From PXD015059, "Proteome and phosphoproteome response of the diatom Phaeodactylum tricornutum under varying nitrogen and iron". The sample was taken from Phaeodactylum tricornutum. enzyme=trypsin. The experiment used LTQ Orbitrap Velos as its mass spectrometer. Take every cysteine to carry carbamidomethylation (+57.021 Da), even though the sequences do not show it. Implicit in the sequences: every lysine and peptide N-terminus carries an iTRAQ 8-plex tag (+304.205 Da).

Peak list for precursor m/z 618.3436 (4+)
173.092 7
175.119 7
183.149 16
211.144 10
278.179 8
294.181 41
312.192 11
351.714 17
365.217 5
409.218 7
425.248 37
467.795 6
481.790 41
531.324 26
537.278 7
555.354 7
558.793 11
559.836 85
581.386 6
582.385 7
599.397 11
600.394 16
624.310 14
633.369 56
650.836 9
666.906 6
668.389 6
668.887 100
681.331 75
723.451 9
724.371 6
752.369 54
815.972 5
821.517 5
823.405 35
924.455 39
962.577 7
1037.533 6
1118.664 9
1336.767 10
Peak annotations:
- y1+, 175.119
- y3+, 409.218
- y4+, 537.278
- y5+, 624.310
- y6+, 681.331
- y7+, 752.369
- y8+, 823.405
- y9+, 924.455
- y10+, 1037.533
- b2+, 555.354
- b2++, 278.179
- b3++, 351.714
- b4++, 425.248
- b5+, 962.577
- b5++, 481.790
- b6++, 531.324
- b7+, 1118.664
- b7++, 559.836
- b8++, 633.369
- b9+, 1336.767
- b9++, 668.887
- y11-H2O++, 558.793
- internal TA, 173.092
- internal PL-CO, 183.149
- internal PL, 211.144
- internal PLT-H2O, 294.181
- internal PLT, 312.192
Matches:
#1 LHFFLVGFAPLTAAGSQSFR (99%)
Mods: only the fixed ones | Elemental formula: C111[13C]7H176N29[15N]O28 | Monoisotopic mass: 2469.3476 Da | Error: -0.9 ppm | Bonds covered: 17 of 19 | Neutral mass: 2469.345 Da